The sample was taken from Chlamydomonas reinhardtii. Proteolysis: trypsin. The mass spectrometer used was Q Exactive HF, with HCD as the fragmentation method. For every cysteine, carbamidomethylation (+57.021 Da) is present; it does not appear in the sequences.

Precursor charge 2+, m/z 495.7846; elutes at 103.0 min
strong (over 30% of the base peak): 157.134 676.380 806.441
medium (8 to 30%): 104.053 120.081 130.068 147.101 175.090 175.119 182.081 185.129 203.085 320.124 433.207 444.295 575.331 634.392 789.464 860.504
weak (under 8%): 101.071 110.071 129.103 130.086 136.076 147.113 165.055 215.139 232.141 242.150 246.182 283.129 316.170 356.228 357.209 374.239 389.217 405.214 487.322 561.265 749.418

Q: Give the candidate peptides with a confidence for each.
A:
  ALGDFLQVK, confident, 99%

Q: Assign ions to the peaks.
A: Imm-Q at 101.071, Imm-F at 120.081, y(1)-H2O at 129.103, y(1)-NH3 at 130.086, y(1) at 147.113, a(2) at 157.134, b(2) at 185.129, b(3) at 242.150, y(2) at 246.182, int. GDF at 320.124, y(3)-H2O at 356.228, y(3)-NH3 at 357.209, y(3) at 374.239, int. FLQ at 389.217, int. LGDF at 433.207, y(4) at 487.322, y(5) at 634.392, y(6) at 749.418, y(7) at 806.441
Probably co-isolated: MAITMLVGR [z=2] - y(1) at 175.119, b(2) at 203.085, y(2) at 232.141, b(3) at 316.170, y(4) at 444.295, y(5) at 575.331, y(6) at 676.380, y(7) at 789.464, y(8) at 860.504